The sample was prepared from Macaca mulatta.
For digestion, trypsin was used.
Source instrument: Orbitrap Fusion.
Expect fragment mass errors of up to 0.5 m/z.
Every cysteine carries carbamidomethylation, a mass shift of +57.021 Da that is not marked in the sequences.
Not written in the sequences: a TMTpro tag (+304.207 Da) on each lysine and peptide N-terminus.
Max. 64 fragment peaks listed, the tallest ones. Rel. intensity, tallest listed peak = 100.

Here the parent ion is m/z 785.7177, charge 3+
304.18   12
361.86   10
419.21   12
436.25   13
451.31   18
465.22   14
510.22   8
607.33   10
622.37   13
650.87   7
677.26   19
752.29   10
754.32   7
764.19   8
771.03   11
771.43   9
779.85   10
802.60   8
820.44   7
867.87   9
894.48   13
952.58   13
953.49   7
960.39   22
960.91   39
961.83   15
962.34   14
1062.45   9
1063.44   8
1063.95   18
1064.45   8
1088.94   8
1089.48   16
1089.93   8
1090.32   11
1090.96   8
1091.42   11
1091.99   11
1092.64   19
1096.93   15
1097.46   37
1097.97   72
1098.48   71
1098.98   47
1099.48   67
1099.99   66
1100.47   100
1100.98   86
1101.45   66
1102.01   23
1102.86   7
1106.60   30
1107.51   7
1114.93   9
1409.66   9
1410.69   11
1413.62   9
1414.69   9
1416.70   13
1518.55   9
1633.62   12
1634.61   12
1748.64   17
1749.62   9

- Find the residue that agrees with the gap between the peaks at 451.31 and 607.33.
  A difference of 156.02 is observed; it matches arginine (R), residue mass 156.10.

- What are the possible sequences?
  - MWCATTANYDDDRK	99%

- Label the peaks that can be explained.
  304.18 [y2(2+)], 361.86 [y3(2+)], 419.21 [y4(2+)], 436.25 [b1], 451.31 [y1], 607.33 [y2], 622.37 [b2], 650.87 [y8(2+)], 752.29 [y10(2+)], 754.32 [a3], 764.19 [b3-H2O], 779.85 [prec-H2O(3+)], 820.44 [y4-NH3], 867.87 [y12(2+)], 952.58 [y5], 953.49 [y5 iso1], 960.91 [y13(2+)], 1097.46 [y6-H2O], 1518.55 [b10], 1633.62 [b11], 1634.61 [b11 iso1], 1748.64 [b12], 1749.62 [b12 iso1]

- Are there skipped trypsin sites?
  Uncut after R13; total 1.

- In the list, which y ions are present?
  y1, y2, y3, y4, y5, y8, y10, y12 and y13.

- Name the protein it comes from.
  72 kDa type IV collagenase (MMP2, H9Z1R6), residues 373 to 386 (other genes whose proteins hold it: 1).

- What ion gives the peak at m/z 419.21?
  Identity of m/z 419.21: y4(2+) - the last 4 residues (DDRK), charge 2+.